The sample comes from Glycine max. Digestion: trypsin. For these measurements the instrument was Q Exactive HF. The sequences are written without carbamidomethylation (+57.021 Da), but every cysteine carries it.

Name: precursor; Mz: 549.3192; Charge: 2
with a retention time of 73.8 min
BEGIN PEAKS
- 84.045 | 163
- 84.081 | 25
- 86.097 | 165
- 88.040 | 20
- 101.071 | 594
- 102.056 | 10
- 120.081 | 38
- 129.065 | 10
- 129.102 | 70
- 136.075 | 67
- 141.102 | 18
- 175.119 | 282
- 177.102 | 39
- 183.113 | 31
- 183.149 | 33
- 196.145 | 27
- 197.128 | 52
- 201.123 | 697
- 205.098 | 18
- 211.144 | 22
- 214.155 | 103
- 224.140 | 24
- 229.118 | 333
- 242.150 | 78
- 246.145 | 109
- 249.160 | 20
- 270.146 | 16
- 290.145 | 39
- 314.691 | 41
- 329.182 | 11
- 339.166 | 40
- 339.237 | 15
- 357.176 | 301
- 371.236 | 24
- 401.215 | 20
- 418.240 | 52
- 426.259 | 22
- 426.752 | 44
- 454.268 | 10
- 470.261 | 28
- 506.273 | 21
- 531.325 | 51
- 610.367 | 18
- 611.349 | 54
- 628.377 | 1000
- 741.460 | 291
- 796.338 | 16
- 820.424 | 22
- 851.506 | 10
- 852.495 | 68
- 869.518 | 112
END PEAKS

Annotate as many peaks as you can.
immonium Q-NH3 at 84.045, immonium K-NH3 at 84.081, immonium L/I at 86.097, a1 at 88.040, immonium Q at 101.071, y1 at 175.119, internal LP-CO at 183.149, a2 at 201.123, internal LP at 211.144, internal LQ-CO at 214.155, b2 at 229.118, internal LQ at 242.150, y2 at 290.145, y5++ at 314.691, a3 at 329.182, b3-H2O at 339.166, internal PLK at 339.237, b3 at 357.176, y6++ at 371.236, y3-NH3 at 401.215, y3 at 418.240, y7-H2O++ at 426.259, y7-NH3++ at 426.752, internal PLKD at 454.268, b4 at 470.261, y4 at 531.325, y5-H2O at 610.367, y5-NH3 at 611.349, y5 at 628.377, y6 at 741.460, y7-H2O at 851.506, y7-NH3 at 852.495, y7 at 869.518

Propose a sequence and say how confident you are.
DLQLPLKDR
Estimated confidence: 99%

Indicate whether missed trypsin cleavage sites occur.
1 missed: after K7.

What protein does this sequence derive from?
16 kDa subunit of oxygen evolving system of photosystem II (GLYMA_07G112000, I1KJL7), residues 116 to 124 (other genes whose proteins hold it: 1).

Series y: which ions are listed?
y1, y2, y3, y4, y5, y6 and y7.